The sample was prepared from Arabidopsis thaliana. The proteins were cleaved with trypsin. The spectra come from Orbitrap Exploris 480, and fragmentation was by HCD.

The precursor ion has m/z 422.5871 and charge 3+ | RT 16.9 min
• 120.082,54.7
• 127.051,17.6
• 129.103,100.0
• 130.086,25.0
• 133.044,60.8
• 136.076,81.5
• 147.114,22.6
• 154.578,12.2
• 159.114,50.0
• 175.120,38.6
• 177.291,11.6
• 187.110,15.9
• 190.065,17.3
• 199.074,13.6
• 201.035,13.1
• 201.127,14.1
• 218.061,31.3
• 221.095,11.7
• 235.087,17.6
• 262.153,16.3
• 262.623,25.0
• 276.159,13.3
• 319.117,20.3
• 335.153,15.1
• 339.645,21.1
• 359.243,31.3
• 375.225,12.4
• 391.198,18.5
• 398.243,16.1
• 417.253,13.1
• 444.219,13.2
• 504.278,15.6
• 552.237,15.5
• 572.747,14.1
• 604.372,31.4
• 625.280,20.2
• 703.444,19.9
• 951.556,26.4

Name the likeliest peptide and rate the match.
KSVTFVTKVEK
Match confidence: very strong, 99%

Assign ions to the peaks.
immonium F at 120.082, y1-H2O at 129.103, y1-NH3 at 130.086, y1 at 147.114, y2 at 276.159, y3 at 375.225, b4-H2O at 398.243, y7-NH3²⁺ at 417.253, y5 at 604.372, y6 at 703.444, y8 at 951.556

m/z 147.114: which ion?
Ion: y1. m/z: 147.114. Corresponds to the last residue (K), charge 1+.